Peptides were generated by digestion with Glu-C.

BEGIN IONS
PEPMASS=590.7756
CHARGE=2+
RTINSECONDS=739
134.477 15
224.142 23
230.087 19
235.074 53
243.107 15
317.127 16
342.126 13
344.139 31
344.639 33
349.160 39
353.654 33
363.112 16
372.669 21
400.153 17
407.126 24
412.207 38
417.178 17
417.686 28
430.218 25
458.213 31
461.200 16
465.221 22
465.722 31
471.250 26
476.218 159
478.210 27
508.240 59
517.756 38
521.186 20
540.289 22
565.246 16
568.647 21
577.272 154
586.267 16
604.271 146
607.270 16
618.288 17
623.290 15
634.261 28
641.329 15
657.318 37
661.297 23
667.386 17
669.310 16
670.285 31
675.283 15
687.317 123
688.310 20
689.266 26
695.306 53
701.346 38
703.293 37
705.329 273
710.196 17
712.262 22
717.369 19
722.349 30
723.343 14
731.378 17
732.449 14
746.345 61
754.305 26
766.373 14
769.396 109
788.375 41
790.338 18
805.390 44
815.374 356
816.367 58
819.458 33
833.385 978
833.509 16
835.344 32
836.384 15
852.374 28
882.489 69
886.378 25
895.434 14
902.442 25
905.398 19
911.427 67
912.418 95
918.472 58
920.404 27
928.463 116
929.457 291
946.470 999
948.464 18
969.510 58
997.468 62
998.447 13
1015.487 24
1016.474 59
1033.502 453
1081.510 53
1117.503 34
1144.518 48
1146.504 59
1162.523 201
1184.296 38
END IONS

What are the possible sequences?
LSQM[+15.9949]QTQISE (confidence 0.98)

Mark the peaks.
b8+ (946.470) | b7+ (833.385) | b9+ (1033.502) | b7-H2O+ (815.374) | b8-NH3+ (929.457) | b6+ (705.329) | b4+ (476.218) | y5+ (577.272) | b5+ (604.271) | b6-H2O+ (687.317) | b8-H2O+ (928.463) | b9-NH3+ (1016.474) | b7-NH3+ (816.367) | a8+ (918.472) | a7+ (805.390) | y7-CH4SO+ (788.375) | y7-NH3+ (835.344) | b4-H2O+ (458.213) | y7+ (852.374) | b9-H2O+ (1015.487) | b6-NH3+ (688.310) | b5-H2O+ (586.267) | b6-CH4SO+ (641.329)

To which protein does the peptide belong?
Keratin, type II cytoskeletal 1 (KRT1, P04264, Homo sapiens), residues 323 to 332.

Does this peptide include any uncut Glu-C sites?
Count: 0.